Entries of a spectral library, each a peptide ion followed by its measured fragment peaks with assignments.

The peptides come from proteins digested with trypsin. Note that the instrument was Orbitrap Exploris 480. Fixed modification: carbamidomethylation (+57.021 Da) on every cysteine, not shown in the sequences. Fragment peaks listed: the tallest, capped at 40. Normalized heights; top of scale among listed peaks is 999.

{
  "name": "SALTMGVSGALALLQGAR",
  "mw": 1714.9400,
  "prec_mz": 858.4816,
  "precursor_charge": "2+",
  "mzs": [110.072, 120.081, 131.081, 136.076, 159.076, 175.119, 197.128, 205.100, 215.139, 226.249, 227.139, 233.096, 272.160, 290.117, 303.177, 310.174, 355.197, 373.152, 373.208, 403.199, 430.170, 431.240, 486.239, 504.248, 529.246, 543.260, 544.328, 561.273, 642.326, 657.405, 660.334, 728.443, 841.525, 912.563, 969.584, 1056.616, 1155.684, 1212.707, 1343.746, 1444.792],
  "intensities": [33, 64, 39, 79, 114, 75, 46, 40, 81, 27, 28, 46, 137, 66, 80, 39, 200, 38, 163, 26, 34, 66, 49, 30, 26, 116, 106, 48, 50, 124, 35, 200, 179, 122, 444, 999, 209, 666, 246, 101],
  "ann": ["", "", "a2", "", "b2", "y1", "internal LT-H2O", "internal TM-CO", "internal LT", "", "", "internal TM", "b3", "internal TMG", "y3", "", "b4-H2O", "", "b4", "internal LTMG", "", "y4", "b5-H2O", "b5", "", "b6-H2O", "", "b6", "b7-H2O", "y6", "b7", "y7", "y8", "y9", "y10", "y11", "y12", "y13", "y14", "y15"]
}
Confidence in the match: 90%

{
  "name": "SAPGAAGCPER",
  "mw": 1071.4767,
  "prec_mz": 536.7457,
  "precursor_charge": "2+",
  "mzs": [127.087, 128.082, 129.102, 131.081, 138.128, 155.082, 175.120, 222.125, 226.119, 239.151, 240.132, 281.052, 293.199, 294.182, 299.062, 351.168, 369.180, 391.195, 457.713, 466.196, 471.225, 484.208, 488.248, 527.256, 555.280, 556.282, 583.278, 584.282, 587.316, 588.319, 618.265, 689.299, 702.343, 703.346, 760.343, 814.382, 817.364, 831.387, 832.388, 914.419],
  "intensities": [155, 72, 652, 73, 77, 207, 342, 114, 159, 254, 371, 72, 90, 157, 160, 153, 120, 71, 291, 71, 136, 258, 999, 139, 102, 150, 76, 102, 314, 394, 151, 125, 182, 278, 166, 85, 368, 111, 342, 108],
  "ann": ["", "", "", "a2", "", "", "y1", "", "", "", "", "", "", "", "", "", "", "", "y9²⁺", "", "", "", "", "", "", "", "", "", "", "", "y5", "y6", "", "", "y7", "", "y8", "", "", "y9"]
}
Confidence in the match: 99%

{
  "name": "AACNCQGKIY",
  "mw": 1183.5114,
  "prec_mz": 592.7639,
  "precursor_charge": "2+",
  "mzs": [110.071, 115.087, 129.102, 133.043, 136.076, 141.102, 143.081, 145.060, 147.113, 165.055, 182.081, 186.124, 223.155, 232.076, 239.099, 251.151, 275.082, 285.008, 295.166, 299.062, 303.114, 346.116, 355.070, 435.112, 474.214, 480.283, 577.186, 587.296, 701.340, 721.350, 748.288, 762.263, 768.374, 834.430, 844.358, 861.375, 882.413, 890.354, 933.507, 1042.448],
  "intensities": [250, 519, 999, 686, 344, 118, 363, 95, 107, 169, 469, 265, 134, 94, 100, 145, 168, 202, 238, 123, 190, 87, 513, 96, 103, 129, 95, 89, 163, 86, 136, 89, 115, 99, 90, 140, 144, 107, 190, 140],
  "ann": ["", "a2", "", "imm. C(cam)", "imm. Y", "", "b2", "", "", "", "y1", "", "", "", "", "", "", "", "y2", "", "b3", "internal ACN", "", "internal CNC", "internal CQGK", "y4", "b5", "", "", "", "", "b7", "y6", "", "", "", "y7", "b8", "", "y8"]
}
Confidence in the match: 99%

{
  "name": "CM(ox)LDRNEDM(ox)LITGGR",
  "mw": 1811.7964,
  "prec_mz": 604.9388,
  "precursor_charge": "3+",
  "mzs": [133.043, 153.066, 175.118, 216.079, 227.048, 244.074, 272.135, 289.161, 291.046, 308.073, 373.184, 390.209, 493.702, 503.293, 525.701, 556.929, 562.271, 567.219, 577.598, 577.931, 583.605, 599.217, 607.315, 616.377, 639.315, 664.832, 696.828, 699.415, 721.372, 743.328, 753.371, 762.900, 763.403, 794.888, 814.439, 890.367, 986.401, 1033.377, 1050.396, 1197.408],
  "intensities": [291, 71, 79, 245, 209, 107, 61, 200, 97, 176, 82, 999, 86, 646, 333, 58, 119, 108, 72, 113, 105, 154, 82, 328, 66, 122, 125, 139, 429, 121, 249, 81, 129, 122, 63, 60, 83, 63, 96, 75],
  "ann": ["a1", "", "y1", "", "", "b2-CH4SO", "y3-NH3", "y3", "", "b2", "y4-NH3", "y4", "", "y5", "b8²⁺", "", "", "", "", "", "p-CH4SO³⁺", "b9²⁺", "y11-CH4SO²⁺", "y6", "y11²⁺", "y12-CH4SO²⁺", "y12²⁺", "y7-CH4SO", "y13-CH4SO²⁺", "", "y13²⁺", "", "", "", "y8-CH4SO", "", "b8-CH4SO", "b8-NH3", "b8", ""]
}
Confidence in the match: 99%